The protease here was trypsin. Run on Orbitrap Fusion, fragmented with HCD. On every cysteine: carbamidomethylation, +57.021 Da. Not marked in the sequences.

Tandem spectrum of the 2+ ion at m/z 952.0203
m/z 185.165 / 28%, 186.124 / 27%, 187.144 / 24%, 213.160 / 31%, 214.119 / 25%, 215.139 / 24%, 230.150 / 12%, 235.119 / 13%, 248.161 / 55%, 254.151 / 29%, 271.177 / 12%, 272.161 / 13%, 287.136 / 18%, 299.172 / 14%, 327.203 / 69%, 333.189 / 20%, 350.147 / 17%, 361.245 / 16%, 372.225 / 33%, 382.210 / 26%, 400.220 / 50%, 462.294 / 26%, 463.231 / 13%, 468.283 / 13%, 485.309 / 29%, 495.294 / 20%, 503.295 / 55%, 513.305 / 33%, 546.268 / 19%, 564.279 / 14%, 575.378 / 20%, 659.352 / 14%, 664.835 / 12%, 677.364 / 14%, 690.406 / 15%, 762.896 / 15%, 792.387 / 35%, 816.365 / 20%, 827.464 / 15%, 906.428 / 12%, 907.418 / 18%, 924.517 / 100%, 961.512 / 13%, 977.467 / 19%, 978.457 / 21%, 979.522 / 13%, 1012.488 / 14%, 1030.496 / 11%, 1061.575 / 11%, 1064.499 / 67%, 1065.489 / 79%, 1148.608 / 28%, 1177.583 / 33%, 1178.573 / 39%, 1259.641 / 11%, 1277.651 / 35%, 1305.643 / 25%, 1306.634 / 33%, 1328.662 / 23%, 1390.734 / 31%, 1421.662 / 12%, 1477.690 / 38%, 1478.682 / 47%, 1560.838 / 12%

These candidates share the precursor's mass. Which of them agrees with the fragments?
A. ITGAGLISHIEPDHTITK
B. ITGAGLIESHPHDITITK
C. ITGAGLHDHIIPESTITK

Best fit: B
Compare the matched b and y ions: 10 for A, 19 for B and 9 for C.

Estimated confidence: almost certain
Annotated peaks:
  187.14 a2
  215.14 b2
  230.15 y2-H2O
  235.12 HP internal
  248.16 y2
  254.15 b3-H2O
  272.16 b3
  287.14 TGAG internal
  299.17 GAGL internal
  350.15 PHD internal
  361.25 y3
  372.23 a5
  382.21 b5-H2O
  400.22 b5
  462.29 y4
  463.23 PHDI internal
  485.31 a6
  495.29 b6-H2O
  513.31 b6
  564.28 PHDIT internal
  575.38 y5
  664.84 b13²⁺
  677.36 PHDITI internal
  690.41 y6
  762.90 b15-H2O²⁺
  827.46 y7
  924.52 y8
  961.51 b10-H2O
  979.52 b10
  1061.58 y9
  1148.61 y10
  1259.64 y11-H2O
  1277.65 y11
  1328.66 b13
  1390.73 y12
  1560.84 y14
Apparently also in the isolation window: IVNVGDGAISANSSDAVTGR (2+, m/z 951.98): b2 213.16, b3 327.20, y3 333.19, y5 503.30, y8 792.39, y9 906.43, y10 977.47, y11 1064.50, y12 1177.58, y14 1305.64, y16 1477.69